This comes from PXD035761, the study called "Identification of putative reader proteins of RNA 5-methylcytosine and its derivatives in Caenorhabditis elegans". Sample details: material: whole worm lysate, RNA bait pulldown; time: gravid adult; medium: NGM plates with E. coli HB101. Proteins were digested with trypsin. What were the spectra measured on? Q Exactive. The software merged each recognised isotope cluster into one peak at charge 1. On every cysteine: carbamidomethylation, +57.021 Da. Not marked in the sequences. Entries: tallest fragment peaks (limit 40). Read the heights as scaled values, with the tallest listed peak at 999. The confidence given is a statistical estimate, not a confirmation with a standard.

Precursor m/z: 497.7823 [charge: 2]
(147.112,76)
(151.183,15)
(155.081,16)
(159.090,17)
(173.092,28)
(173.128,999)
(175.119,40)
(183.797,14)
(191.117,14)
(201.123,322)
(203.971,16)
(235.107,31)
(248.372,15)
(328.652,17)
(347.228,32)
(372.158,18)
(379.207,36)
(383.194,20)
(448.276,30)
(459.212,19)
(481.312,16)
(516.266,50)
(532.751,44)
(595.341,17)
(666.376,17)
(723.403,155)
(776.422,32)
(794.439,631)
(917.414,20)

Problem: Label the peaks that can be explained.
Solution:
m/z 147.112: y1
m/z 173.128: a2
m/z 201.123: b2
m/z 347.228: y3
m/z 448.276: y4
m/z 595.341: y5
m/z 666.376: y6
m/z 723.403: y7
m/z 776.422: y8-H2O
m/z 794.439: y8

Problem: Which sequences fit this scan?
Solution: SIAGAFTSIK
Confidence: 0.99

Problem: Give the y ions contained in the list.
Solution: y1, y3, y4, y5, y6, y7 and y8.

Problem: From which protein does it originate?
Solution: DNA polymerase V (CELE_K04C2.2, Q21210), residues 974 to 983.

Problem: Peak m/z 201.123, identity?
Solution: m/z 201.123 is assigned as b2, that is, the first 2 residues (SI), charge 1+.